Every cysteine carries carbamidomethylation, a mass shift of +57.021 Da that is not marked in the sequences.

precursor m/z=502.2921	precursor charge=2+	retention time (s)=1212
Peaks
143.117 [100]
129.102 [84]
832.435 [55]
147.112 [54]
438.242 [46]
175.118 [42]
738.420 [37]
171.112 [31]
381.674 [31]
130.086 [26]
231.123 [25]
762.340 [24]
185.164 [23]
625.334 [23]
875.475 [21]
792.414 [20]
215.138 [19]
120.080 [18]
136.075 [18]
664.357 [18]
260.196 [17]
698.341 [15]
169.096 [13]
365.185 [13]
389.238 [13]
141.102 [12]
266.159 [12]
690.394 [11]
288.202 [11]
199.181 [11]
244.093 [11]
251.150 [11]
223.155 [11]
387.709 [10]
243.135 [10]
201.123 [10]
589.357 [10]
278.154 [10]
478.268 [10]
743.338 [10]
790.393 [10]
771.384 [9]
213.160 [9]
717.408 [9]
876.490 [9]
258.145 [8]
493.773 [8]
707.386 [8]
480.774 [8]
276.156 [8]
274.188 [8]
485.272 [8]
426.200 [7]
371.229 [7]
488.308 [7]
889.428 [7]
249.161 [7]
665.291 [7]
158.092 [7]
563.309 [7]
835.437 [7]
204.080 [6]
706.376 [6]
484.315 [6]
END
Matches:
1. KHIFLSMK (99%)
PTMs: none; Molecular formula: C47H78N12O10S; Calculated monoisotopic mass: 1002.5685 Da; Precursor mass error: +1.2 ppm; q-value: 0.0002; Source protein: 60S ribosomal protein L29 (rpl-29, O45226); Position in protein: 26-33; Protein's organism: Caenorhabditis elegans
What each peak is:
120.080,imm F
129.102,y1-H2O
130.086,y1-NH3
147.112,y1
231.123,y4-NH3++
266.159,b2
278.154,y2
365.185,y3
438.242,y7++
478.268,y4
493.773,precursor-NH3++
625.334,y5
738.420,y6
875.475,y7

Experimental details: The sample is from Caenorhabditis elegans. Recorded for this sample: material: embryos; treatment: heat stress (26 °C); extract: GFP-Trap immunoprecipitation. Peptides were generated by digestion with trypsin. The spectra come from Orbitrap Exploris 480, and fragmentation was by HCD.